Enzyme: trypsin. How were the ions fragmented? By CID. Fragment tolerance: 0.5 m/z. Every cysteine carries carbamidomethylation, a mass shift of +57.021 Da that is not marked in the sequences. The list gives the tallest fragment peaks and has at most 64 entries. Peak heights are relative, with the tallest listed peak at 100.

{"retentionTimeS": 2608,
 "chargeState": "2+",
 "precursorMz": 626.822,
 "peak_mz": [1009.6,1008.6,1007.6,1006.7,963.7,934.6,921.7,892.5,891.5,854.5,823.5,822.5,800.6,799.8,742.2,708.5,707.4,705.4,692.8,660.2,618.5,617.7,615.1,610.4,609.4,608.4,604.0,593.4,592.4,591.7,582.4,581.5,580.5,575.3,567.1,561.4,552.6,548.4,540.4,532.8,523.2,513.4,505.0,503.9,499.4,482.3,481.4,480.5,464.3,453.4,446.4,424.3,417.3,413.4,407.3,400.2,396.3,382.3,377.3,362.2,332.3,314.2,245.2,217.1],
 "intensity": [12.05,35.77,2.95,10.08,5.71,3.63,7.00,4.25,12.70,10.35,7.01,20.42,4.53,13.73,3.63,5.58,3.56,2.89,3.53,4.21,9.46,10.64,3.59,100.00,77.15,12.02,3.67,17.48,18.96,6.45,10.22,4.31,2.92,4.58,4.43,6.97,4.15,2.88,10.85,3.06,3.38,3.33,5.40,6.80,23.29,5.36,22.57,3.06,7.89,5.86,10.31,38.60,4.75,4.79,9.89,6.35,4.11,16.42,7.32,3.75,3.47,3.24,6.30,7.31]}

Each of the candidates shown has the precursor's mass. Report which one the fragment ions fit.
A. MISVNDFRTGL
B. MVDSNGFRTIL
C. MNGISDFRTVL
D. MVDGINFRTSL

Chosen: A (MISVNDFRTGL).

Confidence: 99%
Explained peaks: 446.4 is y4; 708.5 is y6 +DF; 822.5 is y7 +N; 921.7 is y8 +V; 1008.6 is y9 +S; 245.2 is b2 +MI; 332.3 is b3 +S; 963.7 is b8; 575.3 is y5-H2O; 314.2 is b3-H2O; 413.4 is b4-H2O; 217.1 is a2; 617.7 is precursor-H2O++; 823.5 is y7 iso1; 1009.6 is y9 iso1